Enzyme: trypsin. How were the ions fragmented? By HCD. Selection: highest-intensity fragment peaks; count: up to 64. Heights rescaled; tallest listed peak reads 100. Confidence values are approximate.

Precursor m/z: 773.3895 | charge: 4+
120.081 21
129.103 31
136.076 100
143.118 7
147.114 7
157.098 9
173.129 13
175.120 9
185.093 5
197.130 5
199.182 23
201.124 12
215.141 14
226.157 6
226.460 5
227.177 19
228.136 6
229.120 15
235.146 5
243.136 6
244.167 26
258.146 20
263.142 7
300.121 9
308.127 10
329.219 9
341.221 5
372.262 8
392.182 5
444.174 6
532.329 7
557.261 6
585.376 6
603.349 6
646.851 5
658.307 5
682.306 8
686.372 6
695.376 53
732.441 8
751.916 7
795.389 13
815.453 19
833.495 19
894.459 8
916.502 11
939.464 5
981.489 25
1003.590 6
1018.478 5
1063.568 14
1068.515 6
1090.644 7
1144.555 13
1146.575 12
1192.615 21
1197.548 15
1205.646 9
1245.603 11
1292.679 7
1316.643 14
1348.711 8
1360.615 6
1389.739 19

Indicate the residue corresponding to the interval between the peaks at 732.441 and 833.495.
The spacing of 101.054 matches threonine (T), whose residue mass is 101.048.

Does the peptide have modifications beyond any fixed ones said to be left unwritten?
None.

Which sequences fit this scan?
SGYFNEKLEEYVEIPSDSGITFNVKPK
How sure: 99%

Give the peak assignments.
{"y(1) +K": 147.114, "y(2) +P": 244.167, "y(3) +K": 372.262, "y(5) +NV": 585.376, "y(6) +F": 732.441, "y(7) +T": 833.495, "y(9) +GI": 1003.590, "y(10) +S": 1090.644, "y(11) +D": 1205.646, "y(12) +S": 1292.679, "y(12)^2+": 646.851, "y(13) +P": 1389.739, "y(13)^2+": 695.376, "y(14)^2+ +I": 751.916, "b(3) +SGY": 308.127, "b(8)": 939.464, "b(9) +E": 1068.515, "b(10) +E": 1197.548, "b(11) +Y": 1360.615, "y(1)-H2O": 129.103, "y(2)-H2O": 226.157, "y(13)-H2O^2+": 686.372, "int PS-CO": 157.098, "int PS": 185.093, "int IT-H2O": 197.130, "int VE-CO": 201.124, "int IT": 215.141, "int VE": 229.120, "int YV-CO": 235.146, "int LE": 243.136, "int EK": 258.146, "int YV": 263.142, "int PSD": 300.121, "int EYV": 392.182, "int PSDSG": 444.174, "int PSDSGI": 557.261, "F immonium": 120.081, "Y immonium": 136.076}

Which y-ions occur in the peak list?
y1, y2, y3, y5, y6, y7, y9, y10, y11, y12, y13 and y14.

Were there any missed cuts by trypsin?
missed=1; after K7.

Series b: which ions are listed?
b3, b8, b9, b10 and b11.

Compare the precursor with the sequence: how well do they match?
The deviation from the calculated m/z of 773.3881 is +1.8 ppm.